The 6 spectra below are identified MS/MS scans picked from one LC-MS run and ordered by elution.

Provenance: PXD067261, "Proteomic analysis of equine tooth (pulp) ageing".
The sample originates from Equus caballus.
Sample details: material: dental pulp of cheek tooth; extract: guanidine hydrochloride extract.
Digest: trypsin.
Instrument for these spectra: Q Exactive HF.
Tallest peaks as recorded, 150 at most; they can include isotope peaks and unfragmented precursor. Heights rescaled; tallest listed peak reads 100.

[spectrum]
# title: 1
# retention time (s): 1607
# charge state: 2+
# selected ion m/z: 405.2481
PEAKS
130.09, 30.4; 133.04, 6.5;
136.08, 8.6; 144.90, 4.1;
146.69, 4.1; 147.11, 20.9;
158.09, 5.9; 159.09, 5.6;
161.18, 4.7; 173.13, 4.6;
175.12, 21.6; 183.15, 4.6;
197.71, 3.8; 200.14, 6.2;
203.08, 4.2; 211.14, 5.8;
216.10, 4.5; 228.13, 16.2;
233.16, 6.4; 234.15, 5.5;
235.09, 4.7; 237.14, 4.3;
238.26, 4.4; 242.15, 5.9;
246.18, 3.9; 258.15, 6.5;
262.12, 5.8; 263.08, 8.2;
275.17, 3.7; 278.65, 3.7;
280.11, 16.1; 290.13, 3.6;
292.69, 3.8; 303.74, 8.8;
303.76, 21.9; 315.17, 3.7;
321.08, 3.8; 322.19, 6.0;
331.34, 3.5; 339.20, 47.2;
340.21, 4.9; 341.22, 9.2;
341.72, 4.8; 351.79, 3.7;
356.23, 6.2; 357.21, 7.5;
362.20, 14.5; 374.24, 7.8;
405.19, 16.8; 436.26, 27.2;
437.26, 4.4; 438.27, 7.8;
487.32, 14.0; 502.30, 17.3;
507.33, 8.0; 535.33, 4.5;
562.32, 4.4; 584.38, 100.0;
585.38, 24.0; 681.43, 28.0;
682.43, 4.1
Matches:
1. GAPPLQVK - near certain
Modifications: none
Elemental formula: C37H64N10O10
Cleavages seen: 6 of 7
Source protein: Palladin (PALLD, A0A3Q2HKA8)
Precursor neutral mass: 808.482 Da
Fragment annotation: 130.09 -> y1-NH3, 147.11 -> y1, 183.15 -> int PL-CO, 200.14 -> int QV-CO, 211.14 -> int PL, 228.13 -> int QV, 242.15 -> int LQ, 246.18 -> y2, 292.69 -> y5 2+, 339.20 -> int PLQ, 340.21 -> int PLQ 13C, 341.22 -> y6 2+, 341.72 -> y6 2+ 13C, 356.23 -> y3-H2O, 357.21 -> y3-NH3, 374.24 -> y3, 436.26 -> b5, 437.26 -> b5 13C, 438.27 -> int PLQV, 487.32 -> y4, 535.33 -> int PPLQV, 584.38 -> y5, 585.38 -> y5 13C, 681.43 -> y6, 682.43 -> y6 13C

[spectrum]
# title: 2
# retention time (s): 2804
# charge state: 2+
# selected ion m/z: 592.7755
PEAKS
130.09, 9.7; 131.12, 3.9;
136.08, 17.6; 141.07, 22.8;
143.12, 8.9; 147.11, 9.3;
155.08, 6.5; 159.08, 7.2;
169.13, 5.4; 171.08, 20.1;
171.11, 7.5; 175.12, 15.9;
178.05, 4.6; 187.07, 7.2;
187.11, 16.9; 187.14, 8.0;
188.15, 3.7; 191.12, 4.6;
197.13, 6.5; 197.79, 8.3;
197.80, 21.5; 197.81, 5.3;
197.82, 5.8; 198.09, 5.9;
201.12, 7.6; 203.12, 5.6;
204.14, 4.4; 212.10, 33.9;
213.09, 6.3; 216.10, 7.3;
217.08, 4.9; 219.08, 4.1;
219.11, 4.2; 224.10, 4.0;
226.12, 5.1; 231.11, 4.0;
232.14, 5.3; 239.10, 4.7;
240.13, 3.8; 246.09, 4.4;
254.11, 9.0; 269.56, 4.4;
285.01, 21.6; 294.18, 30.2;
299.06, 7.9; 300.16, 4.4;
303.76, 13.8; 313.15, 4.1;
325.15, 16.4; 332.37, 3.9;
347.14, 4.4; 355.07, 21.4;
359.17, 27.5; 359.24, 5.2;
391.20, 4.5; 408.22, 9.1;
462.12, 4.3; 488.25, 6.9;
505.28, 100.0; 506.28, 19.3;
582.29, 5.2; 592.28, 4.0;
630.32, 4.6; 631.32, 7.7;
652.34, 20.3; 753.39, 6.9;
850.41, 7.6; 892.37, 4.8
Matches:
1. ADMNTFPNFK - near certain
Modifications: none
Elemental formula: C53H77N13O16S
Cleavages seen: 7 of 9
Source protein: ATP synthase peripheral stalk subunit F6, mitochondrial (A0A9L0R3Z9)
Precursor neutral mass: 1183.536 Da
Fragment annotation: 130.09 -> y1-NH3, 147.11 -> y1, 159.08 -> a2, 187.07 -> b2, 294.18 -> y2, 347.14 -> int MNT, 359.17 -> int FPN, 391.20 -> y3-NH3, 408.22 -> y3, 488.25 -> y4-NH3, 505.28 -> y4, 506.28 -> y4 13C, 652.34 -> y5, 753.39 -> y6, 850.41 -> y7-NH3

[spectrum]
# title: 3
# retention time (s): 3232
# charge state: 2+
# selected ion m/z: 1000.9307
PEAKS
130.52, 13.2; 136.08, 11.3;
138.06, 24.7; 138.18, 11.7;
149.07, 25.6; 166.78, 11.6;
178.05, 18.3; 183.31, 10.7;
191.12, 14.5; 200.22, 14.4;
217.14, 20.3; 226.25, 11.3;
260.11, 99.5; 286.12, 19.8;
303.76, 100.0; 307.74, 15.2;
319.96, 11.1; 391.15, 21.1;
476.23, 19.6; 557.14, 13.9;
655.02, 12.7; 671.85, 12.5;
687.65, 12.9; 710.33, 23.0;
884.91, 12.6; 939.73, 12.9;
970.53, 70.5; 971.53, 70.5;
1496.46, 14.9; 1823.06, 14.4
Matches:
1. MQMLEDEDDLAYAEAEK - very likely
Modifications: none
Elemental formula: C83H129N19O34S2
Cleavages seen: 4 of 16
Source protein: Cytoplasmic dynein 1 heavy chain 1 (DYNC1H1, A0A9L0TRH1)
Precursor neutral mass: 1999.847 Da
Fragment annotation: 136.08 -> Imm-Y, 260.11 -> b2, 391.15 -> b3, 476.23 -> y4, 710.33 -> y6

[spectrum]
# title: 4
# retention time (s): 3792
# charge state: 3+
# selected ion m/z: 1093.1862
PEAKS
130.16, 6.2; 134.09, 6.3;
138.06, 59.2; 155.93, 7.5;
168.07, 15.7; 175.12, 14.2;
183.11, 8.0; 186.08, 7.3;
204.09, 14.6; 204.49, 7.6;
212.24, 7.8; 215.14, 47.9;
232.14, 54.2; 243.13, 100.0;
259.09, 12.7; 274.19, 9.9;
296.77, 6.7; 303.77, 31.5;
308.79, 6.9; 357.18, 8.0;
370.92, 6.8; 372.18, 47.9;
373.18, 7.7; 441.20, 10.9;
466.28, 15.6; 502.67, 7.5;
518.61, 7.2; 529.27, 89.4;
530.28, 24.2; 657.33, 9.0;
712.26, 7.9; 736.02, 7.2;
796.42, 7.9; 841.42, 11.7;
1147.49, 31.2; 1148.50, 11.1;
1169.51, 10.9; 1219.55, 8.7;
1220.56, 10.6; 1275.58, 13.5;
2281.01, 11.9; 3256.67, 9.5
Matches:
1. LEELENLVSSLREQC(cam)TTGAGC(cam)C(cam)LQPAEGR - very likely
Modifications: carbamidomethylation on C15, carbamidomethylation on C21 and carbamidomethylation on C22
Elemental formula: C132H221N41O50S3
Cleavages seen: 10 of 28
Source protein: Tenascin (TNC, A0A3Q2HD92)
Precursor neutral mass: 3276.537 Da
Fragment annotation: 175.12 -> y1, 215.14 -> a2, 232.14 -> y2, 243.13 -> b2, 259.09 -> int EE, 357.18 -> int LEN, 372.18 -> b3, 373.18 -> b3 13C, 529.27 -> y5, 530.28 -> y5 13C, 657.33 -> y6, 841.42 -> b7, 1147.49 -> y10, 1148.50 -> y10 13C, 1169.51 -> y21 2+, 1275.58 -> y12

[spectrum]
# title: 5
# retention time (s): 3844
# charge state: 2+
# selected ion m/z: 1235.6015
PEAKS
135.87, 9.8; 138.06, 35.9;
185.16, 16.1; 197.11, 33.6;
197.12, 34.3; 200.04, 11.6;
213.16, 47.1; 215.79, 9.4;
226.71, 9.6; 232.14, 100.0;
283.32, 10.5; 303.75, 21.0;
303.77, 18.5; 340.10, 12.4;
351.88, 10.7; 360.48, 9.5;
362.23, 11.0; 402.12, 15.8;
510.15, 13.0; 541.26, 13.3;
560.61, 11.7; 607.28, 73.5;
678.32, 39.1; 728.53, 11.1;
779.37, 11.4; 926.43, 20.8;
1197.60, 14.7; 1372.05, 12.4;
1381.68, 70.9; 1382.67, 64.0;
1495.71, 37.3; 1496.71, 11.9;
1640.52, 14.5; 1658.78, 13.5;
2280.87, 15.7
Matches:
1. VLVNDGDVYNPSTGIFTAPYDGR - very likely
Modifications: none
Elemental formula: C110H164N28O37
Cleavages seen: 10 of 22
Precursor neutral mass: 2469.188 Da
Fragment annotation: 185.16 -> a2, 213.16 -> b2, 232.14 -> y2, 607.28 -> y5, 678.32 -> y6, 779.37 -> y7, 926.43 -> y8, 1197.60 -> y11, 1381.68 -> y13, 1495.71 -> y14, 1496.71 -> y14 13C, 1658.78 -> y15

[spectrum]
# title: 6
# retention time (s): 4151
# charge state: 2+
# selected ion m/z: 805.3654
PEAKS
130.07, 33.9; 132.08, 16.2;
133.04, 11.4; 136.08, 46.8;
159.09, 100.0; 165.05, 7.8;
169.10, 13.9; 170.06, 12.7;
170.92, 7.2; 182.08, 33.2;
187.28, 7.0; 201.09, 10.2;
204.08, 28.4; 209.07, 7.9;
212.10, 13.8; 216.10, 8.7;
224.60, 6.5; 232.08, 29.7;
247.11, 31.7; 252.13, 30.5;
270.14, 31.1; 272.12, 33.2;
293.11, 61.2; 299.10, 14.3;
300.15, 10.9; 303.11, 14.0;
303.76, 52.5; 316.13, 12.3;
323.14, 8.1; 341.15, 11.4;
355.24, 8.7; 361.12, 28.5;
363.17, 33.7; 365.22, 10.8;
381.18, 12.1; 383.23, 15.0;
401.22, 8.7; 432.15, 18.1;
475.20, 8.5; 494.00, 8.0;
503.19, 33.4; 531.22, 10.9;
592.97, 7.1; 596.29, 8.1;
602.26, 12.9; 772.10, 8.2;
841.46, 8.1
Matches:
1. AC(cam)AEAVEPATLWEY - very likely
Modifications: carbamidomethylation on C2
Elemental formula: C72H104N16O24S
Cleavages seen: 6 of 13
Source protein: Fascin (FSCN1, A0A3Q2HA81)
Precursor neutral mass: 1608.716 Da
Fragment annotation: 133.04 -> Imm-C(cam), 136.08 -> Imm-Y, 159.09 -> Imm-W, 182.08 -> y1, 204.08 -> a2, 232.08 -> b2, 252.13 -> int PAT-H2O, 270.14 -> int PAT, 272.12 -> int AEA, 293.11 -> y2-H2O, 300.15 -> int EAV, 303.11 -> b3, 361.12 -> int C(cam)AE, 383.23 -> int PATL, 401.22 -> int TLW, 432.15 -> b4, 475.20 -> a5, 503.19 -> b5, 602.26 -> b6